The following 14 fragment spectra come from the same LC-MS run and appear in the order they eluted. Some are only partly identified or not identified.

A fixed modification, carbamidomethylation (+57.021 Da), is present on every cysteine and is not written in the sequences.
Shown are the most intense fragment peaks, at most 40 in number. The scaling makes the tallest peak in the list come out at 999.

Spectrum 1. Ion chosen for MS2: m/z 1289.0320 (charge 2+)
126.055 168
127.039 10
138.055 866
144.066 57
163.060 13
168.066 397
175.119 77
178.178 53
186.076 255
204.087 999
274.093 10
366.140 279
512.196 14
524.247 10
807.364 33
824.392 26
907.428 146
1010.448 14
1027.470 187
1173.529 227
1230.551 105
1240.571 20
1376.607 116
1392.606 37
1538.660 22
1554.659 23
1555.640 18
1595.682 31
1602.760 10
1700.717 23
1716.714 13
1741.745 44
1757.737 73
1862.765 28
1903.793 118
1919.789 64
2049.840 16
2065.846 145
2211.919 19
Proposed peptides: {"SNVSFDR with an N-glycan of about 1753 Da, composition not settled": "90%"}
Matched peaks:
175.119: y1
524.247: y4
138.055: HexNAc fragment oxonium
144.066: HexNAc fragment oxonium
168.066: HexNAc-2H2O oxonium
186.076: HexNAc-H2O oxonium
204.087: HexNAc oxonium
366.140: HexHexNAc oxonium
512.196: HexHexNAcFuc oxonium
824.392: Y0
1027.470: Y1
1173.529: Y1+Fuc
1230.551: Y2
1376.607: Y2+Fuc
1392.606: Y3
1554.659: Y4
1716.714: Y5

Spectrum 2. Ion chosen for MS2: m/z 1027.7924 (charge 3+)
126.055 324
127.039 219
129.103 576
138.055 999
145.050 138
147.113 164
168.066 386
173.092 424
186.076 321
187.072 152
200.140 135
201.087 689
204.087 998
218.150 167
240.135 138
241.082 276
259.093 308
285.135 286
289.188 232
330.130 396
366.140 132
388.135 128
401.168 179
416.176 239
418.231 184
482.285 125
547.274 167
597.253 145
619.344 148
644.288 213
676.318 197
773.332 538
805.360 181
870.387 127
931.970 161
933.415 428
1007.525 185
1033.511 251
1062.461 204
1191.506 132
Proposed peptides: {"FHMVQN[+1216.4229]VSMAVHHIGR at M+2": "90%"}
Matched peaks:
482.285: y4
619.344: y5
1007.525: y9
285.135: b2
416.176: b3
138.055: HexNAc fragment oxonium
168.066: HexNAc-2H2O oxonium
186.076: HexNAc-H2O oxonium
204.087: HexNAc oxonium
366.140: HexHexNAc oxonium
931.970: Y0²⁺
1033.511: Y1²⁺

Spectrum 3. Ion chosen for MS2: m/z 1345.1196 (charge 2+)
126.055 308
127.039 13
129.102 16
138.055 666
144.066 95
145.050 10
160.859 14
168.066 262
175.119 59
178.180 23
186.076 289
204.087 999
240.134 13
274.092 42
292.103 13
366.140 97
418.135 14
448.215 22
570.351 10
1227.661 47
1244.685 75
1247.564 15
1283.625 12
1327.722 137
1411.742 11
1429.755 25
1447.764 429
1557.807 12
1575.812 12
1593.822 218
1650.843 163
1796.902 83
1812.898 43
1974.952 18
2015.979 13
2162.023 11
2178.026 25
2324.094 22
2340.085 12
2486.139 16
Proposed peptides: {"IETILLNGTDR with an N-glycan of about 1445 Da, composition not settled": "90%"}
Matched peaks:
175.119: y1
448.215: y4
570.351: b5
138.055: HexNAc fragment oxonium
144.066: HexNAc fragment oxonium
168.066: HexNAc-2H2O oxonium
186.076: HexNAc-H2O oxonium
204.087: HexNAc oxonium
366.140: HexHexNAc oxonium
1244.685: Y0
1447.764: Y1
1593.822: Y1+Fuc
1650.843: Y2
1796.902: Y2+Fuc
1812.898: Y3
1974.952: Y4

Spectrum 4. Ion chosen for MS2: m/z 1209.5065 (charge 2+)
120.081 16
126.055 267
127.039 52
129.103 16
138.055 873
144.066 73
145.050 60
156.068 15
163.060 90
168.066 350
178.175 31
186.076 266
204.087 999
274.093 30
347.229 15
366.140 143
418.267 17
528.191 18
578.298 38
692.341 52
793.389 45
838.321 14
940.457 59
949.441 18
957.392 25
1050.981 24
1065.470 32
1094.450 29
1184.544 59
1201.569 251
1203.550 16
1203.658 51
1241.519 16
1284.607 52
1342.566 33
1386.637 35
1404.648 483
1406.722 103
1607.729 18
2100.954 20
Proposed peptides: {"FN[+1216.4229]FTNCASLK": "90%"}
Matched peaks:
347.229: y3
418.267: y4
578.298: y5
692.341: y6
793.389: y7
940.457: y8
129.103: y1-H2O
838.321: b7-NH3
138.055: HexNAc fragment oxonium
144.066: HexNAc fragment oxonium
168.066: HexNAc-2H2O oxonium
186.076: HexNAc-H2O oxonium
204.087: HexNAc oxonium
366.140: HexHexNAc oxonium
528.191: Hex2HexNAc oxonium
1201.569: Y0
1404.648: Y1
1607.729: Y2
120.081: immonium F

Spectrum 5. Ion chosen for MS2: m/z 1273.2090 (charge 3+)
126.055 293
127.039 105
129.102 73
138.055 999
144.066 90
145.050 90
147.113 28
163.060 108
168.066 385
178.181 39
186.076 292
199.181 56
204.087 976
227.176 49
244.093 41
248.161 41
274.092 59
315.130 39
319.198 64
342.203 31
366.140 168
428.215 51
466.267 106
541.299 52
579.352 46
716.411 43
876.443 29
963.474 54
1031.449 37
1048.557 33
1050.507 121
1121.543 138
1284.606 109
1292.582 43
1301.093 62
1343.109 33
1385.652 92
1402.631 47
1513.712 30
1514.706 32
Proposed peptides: {"ILDQACGTDNQTYASSCHLFATK plus an N-glycan near 1216 Da; its composition is open": "90%"}
Matched peaks:
147.113: y1
248.161: y2
319.198: y3
466.267: y4
579.352: y5
716.411: y6
876.443: y7
963.474: y8
1050.507: y9
1121.543: y10
1284.606: y11
1385.652: y12
1513.712: y13
227.176: b2
342.203: b3
541.299: b5
129.102: y1-H2O
199.181: a2
138.055: HexNAc fragment oxonium
144.066: HexNAc fragment oxonium
168.066: HexNAc-2H2O oxonium
186.076: HexNAc-H2O oxonium
204.087: HexNAc oxonium
366.140: HexHexNAc oxonium
1301.093: Y0²⁺
1402.631: Y1²⁺
244.093: int(DQ)
315.130: int(DQA)
428.215: int(LDQA)
1514.706: y13 13C

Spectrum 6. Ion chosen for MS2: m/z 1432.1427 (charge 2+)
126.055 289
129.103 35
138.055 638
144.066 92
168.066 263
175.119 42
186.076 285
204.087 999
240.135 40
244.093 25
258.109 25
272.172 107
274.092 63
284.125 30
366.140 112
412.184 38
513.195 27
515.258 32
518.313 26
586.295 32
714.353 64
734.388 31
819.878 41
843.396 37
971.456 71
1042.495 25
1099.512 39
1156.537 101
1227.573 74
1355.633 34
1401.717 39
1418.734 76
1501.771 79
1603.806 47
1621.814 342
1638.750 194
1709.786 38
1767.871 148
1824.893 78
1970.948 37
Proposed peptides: {"ELLSNQSEVMLR plus an N-glycan near 1445 Da; its composition is open": "90%"}
Matched peaks:
175.119: y1
518.313: y4
734.388: y6
1227.573: b11-NH3
138.055: HexNAc fragment oxonium
144.066: HexNAc fragment oxonium
168.066: HexNAc-2H2O oxonium
186.076: HexNAc-H2O oxonium
204.087: HexNAc oxonium
366.140: HexHexNAc oxonium
1418.734: Y0
1621.814: Y1
1767.871: Y1+Fuc
1824.893: Y2
1970.948: Y2+Fuc

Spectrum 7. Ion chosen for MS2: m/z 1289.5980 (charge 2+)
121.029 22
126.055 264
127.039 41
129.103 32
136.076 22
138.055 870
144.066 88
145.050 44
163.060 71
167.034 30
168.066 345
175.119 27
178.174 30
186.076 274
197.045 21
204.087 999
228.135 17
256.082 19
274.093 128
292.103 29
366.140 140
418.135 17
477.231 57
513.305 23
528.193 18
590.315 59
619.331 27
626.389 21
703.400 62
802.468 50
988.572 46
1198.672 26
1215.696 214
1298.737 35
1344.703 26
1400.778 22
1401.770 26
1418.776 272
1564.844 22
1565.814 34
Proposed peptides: {"NLSVVILGASDK, glycosylated (about 1362 Da of glycan, composition uncertain)": "90%"}
Matched peaks:
477.231: y5
590.315: y6
703.400: y7
802.468: y8
988.572: y10
228.135: b2
513.305: b5
626.389: b6
129.103: y1-H2O
138.055: HexNAc fragment oxonium
144.066: HexNAc fragment oxonium
168.066: HexNAc-2H2O oxonium
186.076: HexNAc-H2O oxonium
204.087: HexNAc oxonium
366.140: HexHexNAc oxonium
528.193: Hex2HexNAc oxonium
1215.696: Y0
1418.776: Y1
1564.844: Y1+Fuc

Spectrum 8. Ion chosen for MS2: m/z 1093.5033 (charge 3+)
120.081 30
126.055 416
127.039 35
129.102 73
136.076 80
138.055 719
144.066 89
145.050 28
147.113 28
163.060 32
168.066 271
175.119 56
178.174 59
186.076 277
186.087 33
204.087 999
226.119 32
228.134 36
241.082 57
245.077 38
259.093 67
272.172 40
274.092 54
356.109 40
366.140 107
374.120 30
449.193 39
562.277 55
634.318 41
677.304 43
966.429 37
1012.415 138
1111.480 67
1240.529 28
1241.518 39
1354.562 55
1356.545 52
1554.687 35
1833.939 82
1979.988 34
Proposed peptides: unidentified

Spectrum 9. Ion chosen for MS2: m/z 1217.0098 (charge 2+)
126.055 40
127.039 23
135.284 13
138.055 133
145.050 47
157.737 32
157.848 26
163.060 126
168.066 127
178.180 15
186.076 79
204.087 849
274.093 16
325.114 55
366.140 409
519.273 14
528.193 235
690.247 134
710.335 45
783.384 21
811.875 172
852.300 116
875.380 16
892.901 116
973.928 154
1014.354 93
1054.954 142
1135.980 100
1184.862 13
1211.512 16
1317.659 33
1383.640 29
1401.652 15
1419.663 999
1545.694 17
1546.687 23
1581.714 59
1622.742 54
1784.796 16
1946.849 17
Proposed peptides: {"GYN[+1216.4229]VTYWWK": "90%"}
Matched peaks:
519.273: y3
783.384: y5
138.055: HexNAc fragment oxonium
168.066: HexNAc-2H2O oxonium
186.076: HexNAc-H2O oxonium
204.087: HexNAc oxonium
366.140: HexHexNAc oxonium
528.193: Hex2HexNAc oxonium
710.335: Y1²⁺
811.875: Y2²⁺
892.901: Y3²⁺
973.928: Y4²⁺
1054.954: Y5²⁺
1419.663: Y1
1622.742: Y2
1784.796: Y3
1946.849: Y4

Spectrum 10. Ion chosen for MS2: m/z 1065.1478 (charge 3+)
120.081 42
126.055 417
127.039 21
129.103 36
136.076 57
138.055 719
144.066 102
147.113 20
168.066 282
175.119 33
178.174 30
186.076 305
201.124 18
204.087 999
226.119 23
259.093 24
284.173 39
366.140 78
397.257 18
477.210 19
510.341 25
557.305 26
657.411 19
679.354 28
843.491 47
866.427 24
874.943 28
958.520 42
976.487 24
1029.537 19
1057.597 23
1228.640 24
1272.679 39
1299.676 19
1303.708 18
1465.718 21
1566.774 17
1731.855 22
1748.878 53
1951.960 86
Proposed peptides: {"ASGNFSQVDWFLIHK plus an N-glycan near 1445 Da; its composition is open": "90%"}
Matched peaks:
147.113: y1
284.173: y2
397.257: y3
510.341: y4
657.411: y5
843.491: y6
958.520: y7
1272.679: y10
477.210: b5
1465.718: b13
129.103: y1-H2O
138.055: HexNAc fragment oxonium
144.066: HexNAc fragment oxonium
168.066: HexNAc-2H2O oxonium
186.076: HexNAc-H2O oxonium
204.087: HexNAc oxonium
366.140: HexHexNAc oxonium
874.943: Y0²⁺
976.487: Y1²⁺
1748.878: Y0
1951.960: Y1
120.081: immonium F

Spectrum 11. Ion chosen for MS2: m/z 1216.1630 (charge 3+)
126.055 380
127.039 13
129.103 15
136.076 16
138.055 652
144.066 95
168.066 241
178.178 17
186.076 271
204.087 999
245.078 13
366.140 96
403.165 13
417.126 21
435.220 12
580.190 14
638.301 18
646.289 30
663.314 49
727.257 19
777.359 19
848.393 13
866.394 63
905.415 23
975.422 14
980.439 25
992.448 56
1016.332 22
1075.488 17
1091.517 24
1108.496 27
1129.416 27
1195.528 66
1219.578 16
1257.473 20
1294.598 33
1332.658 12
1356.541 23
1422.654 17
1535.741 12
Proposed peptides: {"VSGANPMSSNK with an N-glycan of about 2555 Da, composition not settled": "90%"}
Matched peaks:
435.220: y4
663.314: y6
777.359: y7
848.393: y8
905.415: y9
992.448: y10
129.103: y1-H2O
646.289: y6-NH3
975.422: y10-NH3
138.055: HexNAc fragment oxonium
144.066: HexNAc fragment oxonium
168.066: HexNAc-2H2O oxonium
186.076: HexNAc-H2O oxonium
204.087: HexNAc oxonium
366.140: HexHexNAc oxonium
1091.517: Y0
1294.598: Y1
403.165: int(PMSS)

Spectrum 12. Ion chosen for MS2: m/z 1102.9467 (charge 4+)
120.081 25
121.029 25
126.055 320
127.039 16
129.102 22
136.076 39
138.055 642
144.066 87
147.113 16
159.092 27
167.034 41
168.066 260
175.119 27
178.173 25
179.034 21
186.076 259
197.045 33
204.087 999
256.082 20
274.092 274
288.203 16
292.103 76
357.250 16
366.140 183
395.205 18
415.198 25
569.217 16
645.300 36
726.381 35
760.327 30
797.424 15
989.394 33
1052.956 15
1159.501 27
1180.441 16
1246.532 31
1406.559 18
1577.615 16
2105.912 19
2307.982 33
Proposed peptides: {"LDWLGNCSGLNDDSYGYR carrying about 2304 Da of N-glycan of unsettled composition": "90%"}
Matched peaks:
175.119: y1
395.205: y3
645.300: y5
760.327: y6
989.394: y8
1159.501: y10
1246.532: y11
1406.559: y12
1577.615: y14
415.198: b3
138.055: HexNAc fragment oxonium
144.066: HexNAc fragment oxonium
168.066: HexNAc-2H2O oxonium
186.076: HexNAc-H2O oxonium
204.087: HexNAc oxonium
274.092: NeuAc-H2O oxonium
292.103: NeuAc oxonium
366.140: HexHexNAc oxonium
1052.956: Y0²⁺
2307.982: Y1
136.076: immonium Y
159.092: immonium W

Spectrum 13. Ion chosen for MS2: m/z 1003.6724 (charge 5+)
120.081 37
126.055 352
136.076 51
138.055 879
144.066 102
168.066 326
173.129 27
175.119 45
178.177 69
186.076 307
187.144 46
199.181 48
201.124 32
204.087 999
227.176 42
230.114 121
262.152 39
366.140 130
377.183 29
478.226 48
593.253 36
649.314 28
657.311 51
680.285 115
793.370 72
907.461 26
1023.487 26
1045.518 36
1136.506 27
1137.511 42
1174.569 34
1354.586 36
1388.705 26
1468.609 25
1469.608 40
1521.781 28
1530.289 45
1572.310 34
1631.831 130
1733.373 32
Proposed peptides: {"ILLQDLSSSAHHLANATLETEWFHGLR with an N-glycan of about 1955 Da, composition not settled": "90%"}
Matched peaks:
175.119: y1
1045.518: y8
1174.569: y9
1388.705: y11
907.461: y24³⁺
227.176: b2
199.181: a2
138.055: HexNAc fragment oxonium
144.066: HexNAc fragment oxonium
168.066: HexNAc-2H2O oxonium
186.076: HexNAc-H2O oxonium
204.087: HexNAc oxonium
366.140: HexHexNAc oxonium
1530.289: Y0²⁺
1631.831: Y1²⁺
1733.373: Y2²⁺
173.129: int(LS-CO)
201.124: int(LS)
120.081: immonium F

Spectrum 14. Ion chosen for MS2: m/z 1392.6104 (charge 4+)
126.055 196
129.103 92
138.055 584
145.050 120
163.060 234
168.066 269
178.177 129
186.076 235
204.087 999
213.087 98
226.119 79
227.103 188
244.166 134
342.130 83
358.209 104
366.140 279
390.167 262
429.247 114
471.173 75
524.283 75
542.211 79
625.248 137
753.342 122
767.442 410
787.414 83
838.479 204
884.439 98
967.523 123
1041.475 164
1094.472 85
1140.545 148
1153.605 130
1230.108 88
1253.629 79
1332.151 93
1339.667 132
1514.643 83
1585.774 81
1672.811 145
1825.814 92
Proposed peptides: unassigned

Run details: Sample details: organism: Mus musculus; material: brain; treatment: untreated; extract: MAX glycopeptide enrichment. Digested with trypsin. Acquisition: HCD on Orbitrap Fusion Lumos.